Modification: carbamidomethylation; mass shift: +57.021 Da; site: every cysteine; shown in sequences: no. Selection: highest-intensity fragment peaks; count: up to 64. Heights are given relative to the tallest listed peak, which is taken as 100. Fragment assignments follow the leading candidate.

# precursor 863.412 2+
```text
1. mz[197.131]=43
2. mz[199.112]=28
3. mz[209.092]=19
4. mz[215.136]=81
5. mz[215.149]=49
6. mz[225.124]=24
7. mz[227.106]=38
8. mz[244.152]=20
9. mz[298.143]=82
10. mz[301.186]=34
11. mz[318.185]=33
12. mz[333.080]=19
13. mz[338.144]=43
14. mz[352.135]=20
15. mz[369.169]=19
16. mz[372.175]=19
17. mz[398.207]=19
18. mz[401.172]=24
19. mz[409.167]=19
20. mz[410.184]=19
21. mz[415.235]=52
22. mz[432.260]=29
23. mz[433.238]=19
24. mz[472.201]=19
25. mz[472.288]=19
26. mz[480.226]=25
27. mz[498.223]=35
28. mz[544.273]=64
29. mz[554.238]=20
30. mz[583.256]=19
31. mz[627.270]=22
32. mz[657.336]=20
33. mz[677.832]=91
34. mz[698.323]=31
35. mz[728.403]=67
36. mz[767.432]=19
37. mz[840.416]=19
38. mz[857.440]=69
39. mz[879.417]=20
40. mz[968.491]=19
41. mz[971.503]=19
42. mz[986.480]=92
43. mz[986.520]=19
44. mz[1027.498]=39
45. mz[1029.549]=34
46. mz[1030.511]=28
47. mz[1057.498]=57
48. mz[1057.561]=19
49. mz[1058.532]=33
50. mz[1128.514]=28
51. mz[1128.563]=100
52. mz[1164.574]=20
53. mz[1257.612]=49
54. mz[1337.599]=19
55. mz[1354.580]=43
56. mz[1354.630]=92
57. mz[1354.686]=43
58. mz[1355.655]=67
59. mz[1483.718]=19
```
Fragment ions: [(301.19, "y3 +GPK"), (415.24, "y4 +N"), (544.27, "y5 +E"), (728.40, "y7 +AL"), (857.44, "y8 +E"), (986.48, "y9 +E"), (1057.50, "y10 +A"), (1128.56, "y11 +A"), (1257.61, "y12 +E"), (1354.63, "y13 +P"), (677.83, "y13++"), (1483.72, "y14 +E"), (372.18, "b3 +ELE"), (398.21, "y4-NH3"), (840.42, "y8-NH3"), (1337.60, "y13-NH3"), (225.12, "b2-H2O"), (215.14, "a2"), (209.09, "int. EP-H2O"), (227.11, "int. EP"), (298.14, "int. PEA"), (401.17, "int. EAAE"), (498.22, "int. PEAAE")]
Best hit: ELEPEAAEEALENGPK 0.99
Modified residues: none | Calculated monoisotopic mass: 1724.8105 Da | Explained intensity: 54% | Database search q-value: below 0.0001 | Measured neutral mass: 1724.809 Da | Residues whose order the peaks leave open: E1-L2, A10-L11, G14-K16

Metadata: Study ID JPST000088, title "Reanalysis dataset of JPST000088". The material is from Homo sapiens. Enzymatic digestion was performed using trypsin. The instrument in this experiment was TripleTOF 5600.